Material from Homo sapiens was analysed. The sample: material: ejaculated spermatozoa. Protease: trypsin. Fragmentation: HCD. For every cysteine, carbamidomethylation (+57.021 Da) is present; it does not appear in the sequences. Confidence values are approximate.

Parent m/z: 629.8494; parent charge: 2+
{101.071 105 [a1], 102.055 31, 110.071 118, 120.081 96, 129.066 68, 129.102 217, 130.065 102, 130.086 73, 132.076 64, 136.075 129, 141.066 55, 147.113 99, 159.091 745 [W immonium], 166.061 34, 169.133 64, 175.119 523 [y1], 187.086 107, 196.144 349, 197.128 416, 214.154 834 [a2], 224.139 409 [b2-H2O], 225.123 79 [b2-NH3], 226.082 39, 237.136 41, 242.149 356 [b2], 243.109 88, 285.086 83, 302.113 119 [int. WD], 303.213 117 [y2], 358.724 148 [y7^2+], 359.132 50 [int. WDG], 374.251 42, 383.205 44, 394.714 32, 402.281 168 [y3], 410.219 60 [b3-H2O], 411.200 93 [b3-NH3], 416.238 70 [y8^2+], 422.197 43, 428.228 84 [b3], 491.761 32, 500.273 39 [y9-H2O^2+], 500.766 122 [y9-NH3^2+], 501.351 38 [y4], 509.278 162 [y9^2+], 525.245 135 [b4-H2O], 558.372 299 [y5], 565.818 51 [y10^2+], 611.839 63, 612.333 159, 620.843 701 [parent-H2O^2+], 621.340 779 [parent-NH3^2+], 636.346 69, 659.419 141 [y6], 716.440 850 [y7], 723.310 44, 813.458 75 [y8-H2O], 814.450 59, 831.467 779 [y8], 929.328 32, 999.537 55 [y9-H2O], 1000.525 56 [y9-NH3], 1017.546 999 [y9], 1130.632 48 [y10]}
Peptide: QLWDGTGVVKR [secure, 99%]
PTMs: none
Elemental formula: C56H91N17O16
Precursor mass error: +1.0 ppm
Share of listed intensity explained: 76%
Cleavages seen: 10 of 10
From protein: L-amino-acid oxidase (IL4I1, Q96RQ9)
Location: 433-443
Precursor neutral mass: 1257.684 Da